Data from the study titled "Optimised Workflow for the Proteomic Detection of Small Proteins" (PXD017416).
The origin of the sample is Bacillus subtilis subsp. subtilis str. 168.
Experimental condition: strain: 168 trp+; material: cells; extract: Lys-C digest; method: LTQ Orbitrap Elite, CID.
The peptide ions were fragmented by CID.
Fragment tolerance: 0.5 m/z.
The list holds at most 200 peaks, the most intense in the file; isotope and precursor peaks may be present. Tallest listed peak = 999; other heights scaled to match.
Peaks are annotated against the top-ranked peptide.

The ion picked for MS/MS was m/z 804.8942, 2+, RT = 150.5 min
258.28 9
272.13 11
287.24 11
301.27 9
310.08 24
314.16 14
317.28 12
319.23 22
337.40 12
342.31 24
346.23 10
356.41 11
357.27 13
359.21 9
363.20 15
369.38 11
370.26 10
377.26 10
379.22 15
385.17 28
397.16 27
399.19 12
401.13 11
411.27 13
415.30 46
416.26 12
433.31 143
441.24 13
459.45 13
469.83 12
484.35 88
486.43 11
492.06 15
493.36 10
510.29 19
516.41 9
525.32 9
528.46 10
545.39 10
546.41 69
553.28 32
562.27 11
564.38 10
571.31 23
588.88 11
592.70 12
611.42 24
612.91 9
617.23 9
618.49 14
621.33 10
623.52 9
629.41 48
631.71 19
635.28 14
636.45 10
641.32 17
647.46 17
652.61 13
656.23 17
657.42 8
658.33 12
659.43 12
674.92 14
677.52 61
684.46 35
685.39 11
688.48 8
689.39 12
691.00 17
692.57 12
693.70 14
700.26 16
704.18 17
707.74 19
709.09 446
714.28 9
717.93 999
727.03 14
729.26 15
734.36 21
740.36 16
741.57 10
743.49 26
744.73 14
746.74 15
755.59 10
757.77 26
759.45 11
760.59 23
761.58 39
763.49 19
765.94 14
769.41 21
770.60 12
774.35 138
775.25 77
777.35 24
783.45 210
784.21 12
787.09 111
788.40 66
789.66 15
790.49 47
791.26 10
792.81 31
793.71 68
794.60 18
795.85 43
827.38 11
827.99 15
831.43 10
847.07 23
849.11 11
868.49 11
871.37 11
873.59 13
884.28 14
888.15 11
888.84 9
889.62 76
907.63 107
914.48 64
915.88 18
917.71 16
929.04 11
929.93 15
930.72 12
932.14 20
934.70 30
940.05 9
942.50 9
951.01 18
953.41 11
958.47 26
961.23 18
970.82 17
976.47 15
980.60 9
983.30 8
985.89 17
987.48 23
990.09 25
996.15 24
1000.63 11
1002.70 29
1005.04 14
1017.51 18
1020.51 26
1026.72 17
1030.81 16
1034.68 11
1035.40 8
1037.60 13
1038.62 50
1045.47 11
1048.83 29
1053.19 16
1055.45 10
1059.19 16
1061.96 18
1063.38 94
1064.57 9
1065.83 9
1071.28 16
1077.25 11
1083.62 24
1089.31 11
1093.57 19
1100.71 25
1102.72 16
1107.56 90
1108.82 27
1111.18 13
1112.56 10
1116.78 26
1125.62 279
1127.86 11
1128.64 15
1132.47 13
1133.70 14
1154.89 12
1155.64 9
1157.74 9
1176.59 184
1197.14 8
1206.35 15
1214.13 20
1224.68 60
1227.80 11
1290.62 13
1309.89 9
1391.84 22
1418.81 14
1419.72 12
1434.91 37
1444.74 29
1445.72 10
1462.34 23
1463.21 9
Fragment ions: 319.23 [y3 +TAK], 433.31 [y4 +N], 546.41 [y5 +L], 677.52 [y6 +M], 907.63 [y8 +TE], 1038.62 [y9 +M], 1125.62 [y10 +S], 1224.68 [y11 +V], 1434.91 [y13 +PL], 717.93 [y13++], 385.17 [b3 +[+43.0058]-MPL], 484.35 [b4 +V], 571.31 [b5 +S], 1063.38 [b9], 1176.59 [b10 +L], 1391.84 [b12 +NT], 415.30 [y4-H2O], 788.40 [y7-H2O], 889.62 [y8-H2O], 1020.51 [y9-H2O], 1107.56 [y10-H2O], 709.09 [y13-H2O++], 553.28 [b5-H2O], 684.46 [b6-H2O], 914.48 [b8-H2O], 1444.74 [b13-H2O], 416.26 [y4-H2O isotope], 685.39 [b6-H2O isotope], 1064.57 [b9 isotope]
Plausible peptides:
1. [+43.0058]-MPLVSMTEMLNTAK [highly likely]
Mass error: +1.1 ppm
Stretches of unproven order: P2-L3, T7-E8, A13-K14